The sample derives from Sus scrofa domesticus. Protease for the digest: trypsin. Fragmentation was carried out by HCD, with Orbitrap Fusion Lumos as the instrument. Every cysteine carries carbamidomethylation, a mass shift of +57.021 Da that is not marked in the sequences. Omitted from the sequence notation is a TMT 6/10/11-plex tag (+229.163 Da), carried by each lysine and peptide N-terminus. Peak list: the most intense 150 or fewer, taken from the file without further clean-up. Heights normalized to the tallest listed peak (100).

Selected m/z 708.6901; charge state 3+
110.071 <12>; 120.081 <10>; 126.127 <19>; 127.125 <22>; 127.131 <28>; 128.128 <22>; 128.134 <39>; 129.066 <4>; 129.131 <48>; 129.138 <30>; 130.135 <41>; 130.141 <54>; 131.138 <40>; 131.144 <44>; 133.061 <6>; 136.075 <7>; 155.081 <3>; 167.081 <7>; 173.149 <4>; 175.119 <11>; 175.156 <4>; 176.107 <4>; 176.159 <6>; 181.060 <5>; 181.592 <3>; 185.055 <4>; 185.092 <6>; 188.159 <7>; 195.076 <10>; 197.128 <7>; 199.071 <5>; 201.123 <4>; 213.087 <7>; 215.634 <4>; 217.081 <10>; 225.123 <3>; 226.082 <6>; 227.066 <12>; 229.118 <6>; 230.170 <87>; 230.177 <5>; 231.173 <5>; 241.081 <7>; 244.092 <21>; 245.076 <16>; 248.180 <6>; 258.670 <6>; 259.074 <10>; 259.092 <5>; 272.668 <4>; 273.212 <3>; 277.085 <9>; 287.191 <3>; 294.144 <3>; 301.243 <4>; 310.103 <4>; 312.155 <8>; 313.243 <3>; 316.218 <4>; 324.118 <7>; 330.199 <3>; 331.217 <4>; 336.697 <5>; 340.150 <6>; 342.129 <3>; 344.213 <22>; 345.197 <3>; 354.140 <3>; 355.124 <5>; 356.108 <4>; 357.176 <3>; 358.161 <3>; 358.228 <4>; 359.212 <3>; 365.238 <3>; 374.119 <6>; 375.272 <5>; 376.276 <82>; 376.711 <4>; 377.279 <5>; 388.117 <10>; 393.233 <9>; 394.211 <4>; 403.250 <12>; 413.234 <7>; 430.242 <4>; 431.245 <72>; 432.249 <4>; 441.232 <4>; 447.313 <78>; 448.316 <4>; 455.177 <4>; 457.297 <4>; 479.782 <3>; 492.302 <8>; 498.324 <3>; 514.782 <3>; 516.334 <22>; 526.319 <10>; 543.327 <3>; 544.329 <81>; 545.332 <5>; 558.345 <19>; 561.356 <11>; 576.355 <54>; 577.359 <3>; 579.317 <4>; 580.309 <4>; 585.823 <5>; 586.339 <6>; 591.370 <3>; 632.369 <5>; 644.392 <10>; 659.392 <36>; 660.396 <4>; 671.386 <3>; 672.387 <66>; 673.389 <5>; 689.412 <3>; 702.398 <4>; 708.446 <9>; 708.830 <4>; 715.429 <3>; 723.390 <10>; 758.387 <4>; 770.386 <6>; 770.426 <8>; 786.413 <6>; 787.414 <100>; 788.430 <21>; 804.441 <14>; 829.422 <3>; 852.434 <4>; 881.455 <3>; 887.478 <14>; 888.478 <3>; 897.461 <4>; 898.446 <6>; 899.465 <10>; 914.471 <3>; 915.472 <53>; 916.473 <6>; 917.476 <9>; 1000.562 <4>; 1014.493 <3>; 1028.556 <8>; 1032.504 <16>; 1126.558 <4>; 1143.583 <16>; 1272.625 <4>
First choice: NSLQDQLDEEM[+15.9949]EAK
How sure: very high
Runners-up: none
Mods: oxidation on M11
Elemental formula: C82[13C]8H148N20[15N]2O34S
Calculated mass: 2123.0458 Da
Precursor mass error: +1.3 ppm
Matched intensity: 78%
Bonds covered: 13 of 13
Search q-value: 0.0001
Precursor neutral mass: 2123.048 Da
Stretches of unproven order: none
Peak assignments: 126.127 reporter; 127.125 reporter; 127.131 reporter; 128.128 reporter; 128.134 reporter; 129.131 reporter; 129.138 reporter; 130.135 reporter; 130.141 reporter; 131.138 reporter; 131.144 reporter; 201.123 int SL; 217.081 int DE-CO; 227.066 int DE-H2O; 229.118 int LD; 230.170 intact tag; 231.173 intact tag 13C; 241.081 int EE-H2O; 244.092 int QD; 245.076 int DE; 259.074 int EM[+15.9949]-H2O; 259.092 int EE; 277.085 int EM[+15.9949]; 316.218 a1; 340.150 int LDE-H2O; 344.213 b1; 356.108 int DEE-H2O; 357.176 int LQD; 358.161 int LDE; 374.119 int DEE; 376.276 y1; 377.279 y1 13C; 403.250 a2; 413.234 b2-H2O; 431.245 b2; 432.249 b2 13C; 447.313 y2; 448.316 y2 13C; 516.334 a3; 526.319 b3-H2O; 544.329 b3; 545.332 b3 13C; 558.345 y3-H2O; 576.355 y3; 577.359 y3 13C; 644.392 a4; 659.392 y4-CH4SO; 660.396 y4-CH4SO 13C; 672.387 b4; 673.389 b4 13C; 723.390 y4; 770.386 b5-NH3; 787.414 b5; 788.430 y5-CH4SO; 852.434 y5; 887.478 a6; 888.478 a6 13C; 897.461 b6-H2O; 898.446 b6-NH3; 915.472 b6; 916.473 b6 13C; 917.476 y6-CH4SO; 1000.562 a7; 1028.556 b7; 1032.504 y7-CH4SO; 1126.558 b8-NH3; 1143.583 b8; 1272.625 b9